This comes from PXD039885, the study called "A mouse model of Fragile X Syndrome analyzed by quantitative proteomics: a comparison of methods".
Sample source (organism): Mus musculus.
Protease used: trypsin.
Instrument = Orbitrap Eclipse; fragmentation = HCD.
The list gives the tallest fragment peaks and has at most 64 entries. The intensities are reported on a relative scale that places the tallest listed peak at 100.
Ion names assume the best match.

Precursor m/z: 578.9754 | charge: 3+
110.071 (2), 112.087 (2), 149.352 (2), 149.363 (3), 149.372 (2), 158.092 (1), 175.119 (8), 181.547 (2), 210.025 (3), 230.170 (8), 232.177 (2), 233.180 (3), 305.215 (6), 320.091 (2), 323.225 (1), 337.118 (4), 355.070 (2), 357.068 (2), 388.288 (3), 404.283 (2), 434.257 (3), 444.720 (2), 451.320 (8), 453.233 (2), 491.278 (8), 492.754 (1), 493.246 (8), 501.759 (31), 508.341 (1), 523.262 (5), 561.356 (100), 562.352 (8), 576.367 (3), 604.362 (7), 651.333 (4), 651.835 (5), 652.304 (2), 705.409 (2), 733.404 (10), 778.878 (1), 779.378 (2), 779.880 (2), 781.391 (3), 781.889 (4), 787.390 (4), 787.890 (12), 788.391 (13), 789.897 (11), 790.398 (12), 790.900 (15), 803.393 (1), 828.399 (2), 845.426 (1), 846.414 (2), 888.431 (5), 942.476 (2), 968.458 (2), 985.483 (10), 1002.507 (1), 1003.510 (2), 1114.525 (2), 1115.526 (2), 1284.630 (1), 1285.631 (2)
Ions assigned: y1 +R 175.119 | y4 +SFN 523.262 | y5 +E 652.304 | y7++ +PR 453.233 | y8 +P 1002.507 | y8++ 501.759 | y11++ +GIE 651.333 | b1 +(tmtpro)-E 434.257 | b2 +G 491.278 | b3 +I 604.362 | b4 +E 733.404 | y1-NH3 158.092 | y6-H2O 790.398 | y7-NH3 888.431 | y7-NH3++ 444.720 | y8-NH3 985.483 | y8-H2O++ 492.754 | y8-NH3++ 493.246 | y9-NH3 1114.525 | y11-NH3 1284.630 | a3 576.367 | a4 705.409 | R-NH3 immonium 112.087 | intact tag 305.215 | y11++ M+1 651.835 | y8 M+1 1003.510 | y9-NH3 M+1 1115.526 | y11-NH3 M+1 1285.631
Best candidate: (tmtpro)-EGIEPPRESFNR
Match confidence: firm, 99%
Calculated monoisotopic mass: 1733.9021 Da
Intensity explained: 38%
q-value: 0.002
Organism: Mus musculus